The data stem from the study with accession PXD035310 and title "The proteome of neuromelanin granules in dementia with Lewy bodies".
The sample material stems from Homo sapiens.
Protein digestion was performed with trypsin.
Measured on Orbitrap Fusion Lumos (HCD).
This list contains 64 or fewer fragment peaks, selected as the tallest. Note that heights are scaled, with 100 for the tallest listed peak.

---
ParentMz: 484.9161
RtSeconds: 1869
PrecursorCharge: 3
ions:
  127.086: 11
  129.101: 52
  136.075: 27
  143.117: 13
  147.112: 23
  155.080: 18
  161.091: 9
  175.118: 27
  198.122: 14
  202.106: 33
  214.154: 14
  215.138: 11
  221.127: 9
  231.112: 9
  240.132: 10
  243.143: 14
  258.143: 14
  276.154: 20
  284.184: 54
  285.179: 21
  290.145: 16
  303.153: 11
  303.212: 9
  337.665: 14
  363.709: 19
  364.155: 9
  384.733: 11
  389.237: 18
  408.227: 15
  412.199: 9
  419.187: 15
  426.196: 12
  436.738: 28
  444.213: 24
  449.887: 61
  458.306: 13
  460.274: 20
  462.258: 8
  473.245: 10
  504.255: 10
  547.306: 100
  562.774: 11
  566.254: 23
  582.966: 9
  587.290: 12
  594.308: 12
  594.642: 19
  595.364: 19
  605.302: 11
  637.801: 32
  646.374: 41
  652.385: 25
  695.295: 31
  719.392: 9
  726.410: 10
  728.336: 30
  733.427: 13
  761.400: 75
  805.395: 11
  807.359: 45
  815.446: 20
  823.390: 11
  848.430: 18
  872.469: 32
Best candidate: [Carbamidomethyl]-GKFNTSDVSAIEK [moderate, 65%] or GK[Carbamidomethyl]FNTSDVSAIEK [very weak, 10%]
Too few site-determining ions to place the modification firmly.
Measured neutral mass: 1451.726 Da
Explained peaks (first sequence): 129.10 = y1-H2O | 147.11 = y1 | 243.14 = b2 | 258.14 = y2-H2O | 276.15 = y2 | 303.15 = b5^2+ | 337.67 = b6-H2O^2+ | 389.24 = y3 | 460.27 = y4 | 504.26 = b4 | 547.31 = y5 | 587.29 = b5-H2O | 605.30 = b5 | 646.37 = y6 | 761.40 = y7 | 807.36 = b7 | 848.43 = y8